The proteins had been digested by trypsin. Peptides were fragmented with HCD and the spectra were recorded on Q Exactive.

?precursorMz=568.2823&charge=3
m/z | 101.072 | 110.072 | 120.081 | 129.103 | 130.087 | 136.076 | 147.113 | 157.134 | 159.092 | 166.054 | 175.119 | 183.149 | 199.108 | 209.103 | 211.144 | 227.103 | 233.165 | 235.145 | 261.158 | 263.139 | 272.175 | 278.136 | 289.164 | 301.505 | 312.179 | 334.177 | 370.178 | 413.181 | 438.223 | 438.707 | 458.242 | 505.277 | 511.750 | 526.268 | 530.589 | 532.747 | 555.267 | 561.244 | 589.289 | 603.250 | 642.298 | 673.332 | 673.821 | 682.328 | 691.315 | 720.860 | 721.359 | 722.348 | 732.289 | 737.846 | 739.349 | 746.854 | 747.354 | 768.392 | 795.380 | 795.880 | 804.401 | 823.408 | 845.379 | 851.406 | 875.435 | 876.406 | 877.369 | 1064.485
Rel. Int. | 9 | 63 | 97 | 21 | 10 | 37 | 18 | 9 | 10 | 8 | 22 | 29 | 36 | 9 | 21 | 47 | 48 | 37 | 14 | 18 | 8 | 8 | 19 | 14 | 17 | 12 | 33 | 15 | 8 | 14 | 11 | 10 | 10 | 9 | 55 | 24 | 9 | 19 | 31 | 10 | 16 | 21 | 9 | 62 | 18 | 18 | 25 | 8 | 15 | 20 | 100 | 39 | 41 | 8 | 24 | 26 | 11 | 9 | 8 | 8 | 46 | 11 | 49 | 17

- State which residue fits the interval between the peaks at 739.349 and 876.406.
  The observed gap, 137.057, agrees with the residue mass of histidine (H), 137.059.

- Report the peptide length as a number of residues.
  The peptide has 14 residues.

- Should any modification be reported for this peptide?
  No, none.

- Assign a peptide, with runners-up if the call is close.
  LPEWLSTHPSHENR (99%)

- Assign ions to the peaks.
  110.072 is immonium H | 159.092 is immonium W | 175.119 is y1 | 183.149 is a2 | 199.108 is int. PE-CO | 211.144 is b2 | 227.103 is int. PE | 278.136 is y4 2+ | 289.164 is y2 | 370.178 is y6 2+ | 413.181 is int. PEW | 438.707 is y7 2+ | 526.268 is b4 | 530.589 is y13 3+ | 532.747 is y9 2+ | 555.267 is y4 | 589.289 is y10 2+ | 642.298 is y5 | 673.332 is y11-H2O 2+ | 673.821 is y11-NH3 2+ | 682.328 is y11 2+ | 737.846 is y12-H2O 2+ | 739.349 is y6 | 746.854 is y12 2+ | 747.354 is y12 2+ M+1 | 795.380 is y13 2+ | 795.880 is y13 2+ M+1 | 876.406 is y7 | 1064.485 is y9